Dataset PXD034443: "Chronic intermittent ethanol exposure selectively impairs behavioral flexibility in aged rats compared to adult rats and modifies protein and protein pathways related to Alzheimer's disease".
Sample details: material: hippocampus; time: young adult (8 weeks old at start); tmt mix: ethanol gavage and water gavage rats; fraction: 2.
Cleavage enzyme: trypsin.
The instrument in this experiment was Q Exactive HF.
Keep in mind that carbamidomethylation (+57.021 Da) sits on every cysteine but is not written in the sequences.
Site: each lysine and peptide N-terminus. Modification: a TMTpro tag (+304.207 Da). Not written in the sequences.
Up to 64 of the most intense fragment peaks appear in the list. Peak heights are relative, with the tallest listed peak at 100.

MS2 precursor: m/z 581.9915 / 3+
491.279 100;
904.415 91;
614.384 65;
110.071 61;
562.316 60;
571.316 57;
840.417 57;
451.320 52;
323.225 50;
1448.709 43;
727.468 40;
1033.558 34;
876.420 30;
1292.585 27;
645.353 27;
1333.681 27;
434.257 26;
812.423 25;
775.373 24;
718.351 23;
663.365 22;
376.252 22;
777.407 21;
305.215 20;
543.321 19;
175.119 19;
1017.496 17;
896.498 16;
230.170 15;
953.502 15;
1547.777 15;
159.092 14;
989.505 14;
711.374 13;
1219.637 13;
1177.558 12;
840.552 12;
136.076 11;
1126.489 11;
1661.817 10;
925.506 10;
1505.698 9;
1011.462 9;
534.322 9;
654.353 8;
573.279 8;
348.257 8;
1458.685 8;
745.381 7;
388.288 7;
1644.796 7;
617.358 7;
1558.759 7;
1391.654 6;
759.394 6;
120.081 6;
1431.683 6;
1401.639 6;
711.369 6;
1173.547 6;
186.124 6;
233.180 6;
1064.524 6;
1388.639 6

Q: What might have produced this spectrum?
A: EHM[Oxidation]GEILYK, 99%

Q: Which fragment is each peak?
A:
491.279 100 n/a;
904.415 91 b5;
614.384 65 y2;
110.071 61 H immonium;
562.316 60 n/a;
571.316 57 b2;
840.417 57 b5-CH4SO;
451.320 52 y1;
323.225 50 n/a;
1448.709 43 n/a;
727.468 40 y3;
1033.558 34 n/a;
876.420 30 a5;
1292.585 27 n/a;
645.353 27 n/a;
1333.681 27 n/a;
434.257 26 b1;
812.423 25 n/a;
775.373 24 b4;
718.351 23 b3;
663.365 22 n/a;
376.252 22 n/a;
777.407 21 n/a;
305.215 20 cleaved tag;
543.321 19 a2;
175.119 19 n/a;
1017.496 17 b6;
896.498 16 n/a;
230.170 15 n/a;
953.502 15 b6-CH4SO;
1547.777 15 n/a;
159.092 14 n/a;
989.505 14 a6;
711.374 13 b4-CH4SO;
1219.637 13 n/a;
1177.558 12 n/a;
840.552 12 y4;
136.076 11 Y immonium;
1126.489 11 n/a;
1661.817 10 n/a;
925.506 10 n/a;
1505.698 9 n/a;
1011.462 9 n/a;
534.322 9 n/a;
654.353 8 b3-CH4SO;
573.279 8 n/a;
348.257 8 n/a;
1458.685 8 n/a;
745.381 7 n/a;
388.288 7 n/a;
1644.796 7 n/a;
617.358 7 n/a;
1558.759 7 n/a;
1391.654 6 n/a;
759.394 6 n/a;
120.081 6 n/a;
1431.683 6 n/a;
1401.639 6 n/a;
711.369 6 n/a;
1173.547 6 n/a;
186.124 6 n/a;
233.180 6 n/a;
1064.524 6 n/a;
1388.639 6 n/a